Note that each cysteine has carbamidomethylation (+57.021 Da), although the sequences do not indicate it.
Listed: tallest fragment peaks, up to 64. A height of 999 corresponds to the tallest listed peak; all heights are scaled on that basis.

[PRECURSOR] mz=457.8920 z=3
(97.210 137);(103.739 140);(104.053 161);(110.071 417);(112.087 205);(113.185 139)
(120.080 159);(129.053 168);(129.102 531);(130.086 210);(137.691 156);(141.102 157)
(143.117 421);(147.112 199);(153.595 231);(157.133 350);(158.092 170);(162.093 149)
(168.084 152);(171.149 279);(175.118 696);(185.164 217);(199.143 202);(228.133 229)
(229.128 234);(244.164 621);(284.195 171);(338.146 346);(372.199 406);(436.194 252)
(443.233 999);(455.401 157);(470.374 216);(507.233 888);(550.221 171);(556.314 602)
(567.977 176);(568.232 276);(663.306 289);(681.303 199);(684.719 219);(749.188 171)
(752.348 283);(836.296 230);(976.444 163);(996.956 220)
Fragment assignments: 443.233 y4-CH4SO, 507.233 y4, 175.118 y1, 556.314 y5-CH4SO, 110.071 H immonium, 372.199 y3-CH4SO, 338.146 b3, 663.306 b6-H2O, 752.348 b7, 568.232 b5, 436.194 y3, 112.087 R-NH3 immonium, 681.303 b6, 550.221 b5-H2O, 158.092 y1-NH3, 104.053 M immonium
Possible sequences: {"EAHETLAIAM(+15.99)NR": 0.99}
Modifications: oxidation on M10
Elemental formula: C56H94N18O20S
Theoretical neutral mass: 1370.6612 Da
Precursor error: -5.2 ppm
Share of listed intensity explained: 48%
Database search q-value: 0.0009
Organism: Nitrospira moscoviensis
Precursor neutral mass: 1370.654 Da
Order taken from the database: E1-H3, E4-T5, M10-N11

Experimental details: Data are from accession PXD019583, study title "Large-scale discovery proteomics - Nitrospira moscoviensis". Material from Nitrospira moscoviensis was analysed. The sample: run type: fraction series; strain: M-1; genome: NZ_CP011801.1; material: cells; medium: NOB mineral salts medium with nitrite; setting: membrane bioreactor, steady state; extract: soluble protein fraction, high pH reversed-phase fractionated; fraction: high pH fraction 4. The digestion used trypsin. The experiment used Q Exactive as its mass spectrometer.